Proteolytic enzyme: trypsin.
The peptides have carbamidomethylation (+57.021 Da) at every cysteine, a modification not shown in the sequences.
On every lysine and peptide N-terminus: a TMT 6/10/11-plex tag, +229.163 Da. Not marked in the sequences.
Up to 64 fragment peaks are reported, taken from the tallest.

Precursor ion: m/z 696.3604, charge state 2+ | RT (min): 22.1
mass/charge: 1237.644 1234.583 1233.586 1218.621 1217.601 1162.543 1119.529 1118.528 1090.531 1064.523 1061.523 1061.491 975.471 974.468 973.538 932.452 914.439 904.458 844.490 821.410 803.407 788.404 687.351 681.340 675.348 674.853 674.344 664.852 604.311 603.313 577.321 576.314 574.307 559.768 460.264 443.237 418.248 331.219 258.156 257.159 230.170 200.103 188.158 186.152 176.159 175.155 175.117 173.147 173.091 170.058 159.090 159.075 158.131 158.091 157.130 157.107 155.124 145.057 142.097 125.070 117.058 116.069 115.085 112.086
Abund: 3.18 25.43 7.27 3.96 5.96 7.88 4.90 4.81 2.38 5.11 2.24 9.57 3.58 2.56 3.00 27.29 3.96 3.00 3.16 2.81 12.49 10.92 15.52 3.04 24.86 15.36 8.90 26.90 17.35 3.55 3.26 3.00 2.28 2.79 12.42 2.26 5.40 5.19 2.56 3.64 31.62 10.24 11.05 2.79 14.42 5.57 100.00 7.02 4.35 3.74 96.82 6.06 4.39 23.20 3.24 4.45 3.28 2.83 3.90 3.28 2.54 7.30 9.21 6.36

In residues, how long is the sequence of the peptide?
Residues: 10.

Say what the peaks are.
175.12 -> y(1) +R | 460.26 -> y(3) +WV | 788.40 -> y(6) +AQE | 974.47 -> y(8) +GE | 1061.49 -> y(9) +S | 331.22 -> b(1) +T | 418.25 -> b(2) +S | 604.31 -> b(4) +GE | 675.35 -> b(5) +A | 803.41 -> b(6) +Q | 932.45 -> b(7) +E | 1118.53 -> b(8) +W | 1217.60 -> b(9) +V | 157.11 -> y(1)-18 | 158.09 -> y(1)-17 | 257.16 -> y(2)-17 | 443.24 -> y(3)-17 | 914.44 -> b(7)-18 | 576.31 -> a(4) | 904.46 -> a(7) | 1090.53 -> a(8) | 687.35 -> parent-18(2+) | 200.10 -> int AQ | 112.09 -> imm R-17 | 159.09 -> imm W | 230.17 -> intact tag | 1119.53 -> b(8) isotope

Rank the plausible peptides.
TSGEAQEWVR
Conf.: 99%